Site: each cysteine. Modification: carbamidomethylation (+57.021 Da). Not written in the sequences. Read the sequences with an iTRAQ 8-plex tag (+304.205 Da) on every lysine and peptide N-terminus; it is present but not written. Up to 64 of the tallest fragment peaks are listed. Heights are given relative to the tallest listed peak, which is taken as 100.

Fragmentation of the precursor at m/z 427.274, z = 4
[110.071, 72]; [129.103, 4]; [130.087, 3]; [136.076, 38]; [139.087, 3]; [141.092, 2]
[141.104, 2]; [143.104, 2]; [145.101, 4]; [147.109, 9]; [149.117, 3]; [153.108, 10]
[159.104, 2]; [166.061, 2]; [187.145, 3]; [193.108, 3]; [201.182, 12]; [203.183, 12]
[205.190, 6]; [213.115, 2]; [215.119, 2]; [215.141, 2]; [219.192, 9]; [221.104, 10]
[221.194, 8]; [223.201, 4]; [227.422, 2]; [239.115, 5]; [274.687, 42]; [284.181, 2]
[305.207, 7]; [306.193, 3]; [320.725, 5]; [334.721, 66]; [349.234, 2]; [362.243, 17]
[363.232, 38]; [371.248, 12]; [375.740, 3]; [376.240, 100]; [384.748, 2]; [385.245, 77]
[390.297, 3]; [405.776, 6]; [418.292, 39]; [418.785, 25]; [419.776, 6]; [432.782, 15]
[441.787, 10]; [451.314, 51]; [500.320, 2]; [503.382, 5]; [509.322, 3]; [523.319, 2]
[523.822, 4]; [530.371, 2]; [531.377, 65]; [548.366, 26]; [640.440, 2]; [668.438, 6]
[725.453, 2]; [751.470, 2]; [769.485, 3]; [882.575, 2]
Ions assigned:
- imm(H), 110.07
- imm(Y), 136.08
- int HT-H2O, 221.10
- int HT, 239.12
- y2++, 274.69
- b3++, 334.72
- b4-H2O++, 376.24
- b4++, 385.25
- a1, 390.30
- b1, 418.29
- b5-H2O++, 432.78
- b5++, 441.79
- y1, 451.31
- a2, 503.38
- b6++, 523.32
- b2, 531.38
- y2, 548.37
- a3, 640.44
- b3, 668.44
- b4-H2O, 751.47
- b4, 769.49
- b5, 882.58
Putative peptide: LIHTLYLPK
Est. probability: 99%
Mods: only the fixed ones
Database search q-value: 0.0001
Protein match: Serpin domain-containing protein (LOC102186111, A0A452ELS1)
Residues: 303-311
Taxon: Capra hircus
Order not fixed by the main ion series: none

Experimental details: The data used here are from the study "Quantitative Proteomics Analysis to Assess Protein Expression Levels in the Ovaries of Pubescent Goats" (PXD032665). The biological material was derived from Capra hircus. The sample: strain: Anhui white goat; material: ovary; itraq mix: prepubertal and pubertal ovaries. Proteolysis was carried out with trypsin. Data were collected on Q Exactive HF.